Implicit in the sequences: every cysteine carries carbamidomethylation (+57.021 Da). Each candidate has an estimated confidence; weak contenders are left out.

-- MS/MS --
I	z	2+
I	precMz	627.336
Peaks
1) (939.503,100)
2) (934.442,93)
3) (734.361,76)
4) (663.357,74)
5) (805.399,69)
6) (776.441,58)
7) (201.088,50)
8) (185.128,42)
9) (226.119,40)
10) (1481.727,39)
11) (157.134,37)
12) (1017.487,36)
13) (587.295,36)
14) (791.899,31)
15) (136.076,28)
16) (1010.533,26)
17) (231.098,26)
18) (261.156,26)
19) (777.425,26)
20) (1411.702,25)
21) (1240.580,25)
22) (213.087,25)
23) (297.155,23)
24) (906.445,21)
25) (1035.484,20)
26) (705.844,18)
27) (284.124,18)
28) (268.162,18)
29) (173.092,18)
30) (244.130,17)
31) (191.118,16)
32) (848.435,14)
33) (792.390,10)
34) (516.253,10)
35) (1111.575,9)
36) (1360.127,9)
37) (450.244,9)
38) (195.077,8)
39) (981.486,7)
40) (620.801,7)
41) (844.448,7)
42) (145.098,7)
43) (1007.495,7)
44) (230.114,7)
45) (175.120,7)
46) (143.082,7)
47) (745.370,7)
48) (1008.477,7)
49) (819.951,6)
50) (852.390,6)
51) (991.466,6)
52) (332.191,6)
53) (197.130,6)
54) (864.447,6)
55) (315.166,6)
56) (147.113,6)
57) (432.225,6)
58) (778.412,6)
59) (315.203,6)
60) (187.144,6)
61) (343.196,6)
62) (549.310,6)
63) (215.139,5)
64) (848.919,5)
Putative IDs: {"AATAYINVQFR": "99%"}
Modified residues: none
Molecular formula: C57H88N16O16
Intensity explained: 29%
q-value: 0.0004
Protein match: Thioesterase domain-containing protein (BJF96_g3948, A0AA44WJM4)
Location: 37-47
Order taken from the database: Q9-F10
Identified fragments:
mz,ion
136.076,imm(Y)
143.082,b2+
175.120,y1+
226.119,b3-H2O+
244.130,b3+
297.155,b4-H2O+
315.166,b4+
450.244,y3+
549.310,y4+
663.357,y5+
776.441,y6+
939.503,y7+
1010.533,y8+
1111.575,y9+

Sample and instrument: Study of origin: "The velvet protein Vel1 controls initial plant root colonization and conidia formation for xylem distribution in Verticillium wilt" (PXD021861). The sample derives from Verticillium dahliae JR2. Recorded for this sample: strain: JR2; material: mycelium; medium: potato dextrose medium; time: 72 h growth; extract: GFP-Trap affinity pull-down. Protein cleavage by trypsin. Instrument for these spectra: Q Exactive HF. Fragments with a clear isotope pattern were recalculated as singly charged ions.